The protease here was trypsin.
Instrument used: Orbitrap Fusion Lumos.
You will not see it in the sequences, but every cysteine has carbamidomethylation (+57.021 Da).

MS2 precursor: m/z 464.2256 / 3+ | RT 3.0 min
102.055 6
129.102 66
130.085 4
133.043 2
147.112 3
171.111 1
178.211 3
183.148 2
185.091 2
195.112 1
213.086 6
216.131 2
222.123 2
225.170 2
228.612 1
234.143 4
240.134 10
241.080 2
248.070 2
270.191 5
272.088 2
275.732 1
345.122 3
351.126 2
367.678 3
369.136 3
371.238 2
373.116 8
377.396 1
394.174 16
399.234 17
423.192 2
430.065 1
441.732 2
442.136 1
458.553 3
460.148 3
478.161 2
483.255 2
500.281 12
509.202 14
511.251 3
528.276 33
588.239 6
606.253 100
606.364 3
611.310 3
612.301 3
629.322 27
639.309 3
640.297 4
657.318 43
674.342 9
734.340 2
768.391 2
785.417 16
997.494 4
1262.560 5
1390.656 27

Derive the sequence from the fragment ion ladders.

Since the precursor at m/z 464.2256 has charge 3+, its neutral mass is 1389.655 Da.

y ladder, starting at 19.018 for water plus a proton, read from the C-terminus:
y1 147.112: +128.094 = K
y2 234.143: +87.031 = S
y3 394.174: +160.031 = C(+57.02)
y4 509.202: +115.028 = D
y5 606.253: +97.051 = P
y6 734.340: +128.087 = K
Last y -> MH+ (whole peptide): 656.32 = a stretch of undetermined residues

The b ions, taken from the N-terminus, build up from a proton (1.007):
b2 270.191: +269.184 = a gap that fits L/I + R (order open)
b3 399.234: +129.043 = E
b4 528.276: +129.042 = E
b5 657.318: +129.042 = E
b6 785.417: +128.099 = K
b8 997.494: +212.077 = a gap that fits D + P (order open)
From the last b ion up to MH+ less water: 375.16 = a stretch of undetermined residues

So far the sequence reads [269.184 Da]EEEKPDCSK, with masses in place of the unread parts.

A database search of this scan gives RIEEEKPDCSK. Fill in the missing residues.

RI weighs 269.185, for the gap of 269.184.
Calculated mass 1389.656 Da; observed 1389.655 Da.

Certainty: secure, 99%
Annotation: 606.253: y5 | 129.102: y1-18 | 657.318: b5 | 528.276: b4 | 1390.656: precursor | 629.322: a5 | 399.234: b3 | 394.174: y3 | 785.417: b6 | 509.202: y4 | 500.281: a4 | 373.116: int PDC | 588.239: y5-18 | 102.055: immonium E | 213.086: int PD | 270.191: b2 | 130.085: y1-17 | 640.297: b5-17 | 997.494: b8 | 234.143: y2 | 511.251: b4-17 | 147.112: y1 | 639.309: b5-18 | 458.553: precursor-17^3+ | 460.148: int PDCS | 367.678: y6^2+ | 768.391: b6-17 | 734.340: y6 | 441.732: b7^2+ | 248.070: int CS | 371.238: a3 | 185.091: int PD-28 | 133.043: immonium C(cam) | 216.131: y2-18 | 423.192: y7-18^2+